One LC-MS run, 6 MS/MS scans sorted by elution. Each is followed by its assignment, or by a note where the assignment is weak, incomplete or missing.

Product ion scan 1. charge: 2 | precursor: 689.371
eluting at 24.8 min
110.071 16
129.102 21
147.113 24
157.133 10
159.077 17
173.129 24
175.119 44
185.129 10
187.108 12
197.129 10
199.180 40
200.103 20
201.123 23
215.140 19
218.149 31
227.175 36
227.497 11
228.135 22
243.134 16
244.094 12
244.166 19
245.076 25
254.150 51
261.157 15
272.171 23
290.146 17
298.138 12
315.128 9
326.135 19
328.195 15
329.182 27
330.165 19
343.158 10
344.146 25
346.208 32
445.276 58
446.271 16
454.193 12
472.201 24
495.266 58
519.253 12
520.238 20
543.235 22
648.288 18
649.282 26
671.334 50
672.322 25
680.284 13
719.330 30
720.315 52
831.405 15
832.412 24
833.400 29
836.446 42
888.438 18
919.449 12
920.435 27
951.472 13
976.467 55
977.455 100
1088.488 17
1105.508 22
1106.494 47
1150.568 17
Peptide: ILAQDPMLPHNK as its M+1 isotope
Estimated confidence: 99%
Peak identities:
110.071,immonium H
129.102,y1-H2O
147.113,y1
199.180,a2
227.175,b2
261.157,y2
495.266,y4
836.446,y7
951.472,y8
1150.568,y10

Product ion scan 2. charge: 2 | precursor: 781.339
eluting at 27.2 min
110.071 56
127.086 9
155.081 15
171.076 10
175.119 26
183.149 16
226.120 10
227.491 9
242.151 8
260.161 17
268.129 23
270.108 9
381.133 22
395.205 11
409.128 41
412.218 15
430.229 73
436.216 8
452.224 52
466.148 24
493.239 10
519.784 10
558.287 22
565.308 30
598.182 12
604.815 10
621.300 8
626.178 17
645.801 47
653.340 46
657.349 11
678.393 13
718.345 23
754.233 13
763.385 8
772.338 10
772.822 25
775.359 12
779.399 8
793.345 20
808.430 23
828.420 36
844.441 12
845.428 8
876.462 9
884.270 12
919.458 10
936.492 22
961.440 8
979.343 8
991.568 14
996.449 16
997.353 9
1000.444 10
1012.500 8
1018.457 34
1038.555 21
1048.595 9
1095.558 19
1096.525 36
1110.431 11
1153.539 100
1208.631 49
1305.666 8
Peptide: no reliable match

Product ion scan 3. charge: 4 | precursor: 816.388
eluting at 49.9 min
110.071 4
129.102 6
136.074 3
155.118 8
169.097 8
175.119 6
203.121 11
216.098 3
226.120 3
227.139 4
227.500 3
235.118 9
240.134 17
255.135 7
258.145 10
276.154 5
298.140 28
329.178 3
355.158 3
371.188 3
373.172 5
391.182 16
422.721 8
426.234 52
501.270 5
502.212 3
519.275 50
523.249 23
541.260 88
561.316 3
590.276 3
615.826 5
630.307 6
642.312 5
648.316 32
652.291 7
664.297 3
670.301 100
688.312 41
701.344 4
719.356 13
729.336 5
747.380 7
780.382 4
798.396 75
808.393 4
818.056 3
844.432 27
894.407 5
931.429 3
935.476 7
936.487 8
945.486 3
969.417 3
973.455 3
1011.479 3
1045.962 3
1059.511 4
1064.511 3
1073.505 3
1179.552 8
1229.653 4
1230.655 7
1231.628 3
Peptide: VMPHTEAQIVNTETGTLTELNTPGELC(+57.02)IR, carrying a calcium ion in place of two protons (+37.947 Da) at an undetermined site
Estimated confidence: 40%
Peak identities:
110.071,immonium H
175.119,y1
203.121,a2
329.178,int. LNT
422.721,y7++
426.234,int. LNTP
561.316,y4
670.301,y11++
747.380,y6
844.432,y7
894.407,b8
945.486,y8
1011.479,y27+++
1045.962,b19++
1059.511,y9

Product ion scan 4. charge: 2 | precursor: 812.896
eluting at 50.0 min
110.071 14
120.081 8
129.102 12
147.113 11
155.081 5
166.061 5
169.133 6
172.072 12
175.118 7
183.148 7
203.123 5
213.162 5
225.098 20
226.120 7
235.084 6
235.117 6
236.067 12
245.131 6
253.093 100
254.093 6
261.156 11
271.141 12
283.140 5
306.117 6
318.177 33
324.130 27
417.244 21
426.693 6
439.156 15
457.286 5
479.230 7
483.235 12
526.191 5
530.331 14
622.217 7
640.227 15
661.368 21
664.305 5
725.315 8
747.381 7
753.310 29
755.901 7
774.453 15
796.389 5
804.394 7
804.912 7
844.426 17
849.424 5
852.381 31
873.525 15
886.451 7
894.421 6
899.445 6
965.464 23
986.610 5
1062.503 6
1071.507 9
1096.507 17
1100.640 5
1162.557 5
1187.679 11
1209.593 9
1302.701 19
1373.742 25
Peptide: unassigned

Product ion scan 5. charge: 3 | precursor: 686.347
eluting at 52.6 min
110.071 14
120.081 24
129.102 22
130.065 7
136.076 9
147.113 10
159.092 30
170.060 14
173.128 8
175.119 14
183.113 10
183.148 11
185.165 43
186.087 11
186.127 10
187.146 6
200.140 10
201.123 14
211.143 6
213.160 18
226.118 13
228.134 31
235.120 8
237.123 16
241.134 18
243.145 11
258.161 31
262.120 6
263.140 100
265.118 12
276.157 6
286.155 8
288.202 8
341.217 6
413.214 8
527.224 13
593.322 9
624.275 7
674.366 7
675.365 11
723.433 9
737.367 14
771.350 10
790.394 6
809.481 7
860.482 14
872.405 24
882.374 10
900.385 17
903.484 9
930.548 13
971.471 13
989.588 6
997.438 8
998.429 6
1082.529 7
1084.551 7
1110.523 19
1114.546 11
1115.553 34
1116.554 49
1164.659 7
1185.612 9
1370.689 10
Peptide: VLSM(+15.99)TGVGQ(-17.03)TLVWC(+57.02)LHKE
Estimated confidence: 25%
Peak identities:
110.071,immonium H
130.065,y2-NH3++
159.092,immonium W
185.165,a2
213.160,b2
276.157,y2
413.214,y3
872.405,b9
971.471,y7
1084.551,y8
1185.612,b12

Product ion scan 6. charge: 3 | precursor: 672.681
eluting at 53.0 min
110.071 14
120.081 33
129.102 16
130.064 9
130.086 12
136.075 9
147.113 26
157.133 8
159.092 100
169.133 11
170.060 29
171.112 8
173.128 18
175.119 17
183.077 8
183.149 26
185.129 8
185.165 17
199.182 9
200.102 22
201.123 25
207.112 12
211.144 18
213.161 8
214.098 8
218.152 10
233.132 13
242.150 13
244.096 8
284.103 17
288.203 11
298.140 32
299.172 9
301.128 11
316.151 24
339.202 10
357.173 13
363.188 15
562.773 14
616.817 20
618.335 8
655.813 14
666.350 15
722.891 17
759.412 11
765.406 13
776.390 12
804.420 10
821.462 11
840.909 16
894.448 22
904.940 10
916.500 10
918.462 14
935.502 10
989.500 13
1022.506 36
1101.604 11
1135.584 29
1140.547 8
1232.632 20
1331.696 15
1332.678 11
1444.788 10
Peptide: WNN(+0.98)RLVMWRPWISEK
Estimated confidence: 65%
Runners-up: WNNRLVMWRPWISEK as its M+1 isotope - 25%
Deamidation and a 13C precursor both add about 1 Da.
Peak identities for the leading candidate:
129.102,y1-H2O
130.086,y1-NH3
147.113,y1
159.092,immonium W
284.103,b2-NH3
301.128,b2
363.188,y3
616.817,y9++
666.350,y10++
722.891,y11++
759.412,y6
1101.604,y8
1232.632,y9
1331.696,y10
1444.788,y11

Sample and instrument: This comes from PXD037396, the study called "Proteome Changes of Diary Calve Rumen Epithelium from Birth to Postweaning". The sample was prepared from Bos taurus. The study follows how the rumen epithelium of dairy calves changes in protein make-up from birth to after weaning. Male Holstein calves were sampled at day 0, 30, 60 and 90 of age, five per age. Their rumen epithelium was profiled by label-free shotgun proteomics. Sample conditions: strain: Holstein; material: rumen epithelium. Peptides were produced with trypsin as the protease. Fragmentation: HCD; instrument: Q Exactive HF.